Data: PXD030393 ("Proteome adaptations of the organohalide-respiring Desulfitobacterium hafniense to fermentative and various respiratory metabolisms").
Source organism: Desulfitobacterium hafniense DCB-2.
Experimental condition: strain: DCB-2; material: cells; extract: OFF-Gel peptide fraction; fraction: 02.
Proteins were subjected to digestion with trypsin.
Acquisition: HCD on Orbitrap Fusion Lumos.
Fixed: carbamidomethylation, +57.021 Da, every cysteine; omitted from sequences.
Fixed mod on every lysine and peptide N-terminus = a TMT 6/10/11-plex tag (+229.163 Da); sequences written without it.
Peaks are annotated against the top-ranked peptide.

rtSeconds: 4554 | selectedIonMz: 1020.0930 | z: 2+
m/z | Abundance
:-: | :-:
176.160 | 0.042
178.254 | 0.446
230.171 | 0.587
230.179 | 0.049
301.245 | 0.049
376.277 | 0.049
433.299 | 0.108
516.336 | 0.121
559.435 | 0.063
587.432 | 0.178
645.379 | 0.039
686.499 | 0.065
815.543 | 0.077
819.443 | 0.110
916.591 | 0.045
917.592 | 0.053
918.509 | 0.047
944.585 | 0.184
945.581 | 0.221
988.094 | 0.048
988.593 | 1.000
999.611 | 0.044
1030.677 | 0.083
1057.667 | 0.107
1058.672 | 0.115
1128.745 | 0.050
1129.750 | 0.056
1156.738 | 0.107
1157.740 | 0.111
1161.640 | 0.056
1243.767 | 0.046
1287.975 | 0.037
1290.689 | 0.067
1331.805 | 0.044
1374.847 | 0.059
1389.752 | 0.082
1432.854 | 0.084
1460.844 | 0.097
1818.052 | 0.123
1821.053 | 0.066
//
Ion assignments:
376.28: y1+ +K
433.30: y2+ +G
587.43: b1+ +K
686.50: b2+ +V
815.54: b3+ +E
944.59: b4+ +E
1057.67: b5+ +L
1156.74: b6+ +V
1243.77: b7+ +S
516.34: y3-CH4SO+
645.38: y4-CH4SO+
819.44: y6-CH4SO+
918.51: y7-CH4SO+
559.44: a1+
916.59: a4+
1128.75: a6+
988.09: parent-CH4SO++
230.17: intact tag
1058.67: b5+ iso1
1129.75: a6+ iso1
1157.74: b6+ iso1
Top candidate: KVEELVSSEM[Oxidation]GK - confident
Modifications: oxidation on M10
Cleavages seen: 9 of 11
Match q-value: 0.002
From protein: Nucleoid-associated protein Dhaf_0051 (Dhaf_0051, B8FY15)
Location: 88-99
Protein's organism: Desulfitobacterium hafniense
Precursor neutral mass: 2038.171 Da
Order not shown by the fragments: S8-M10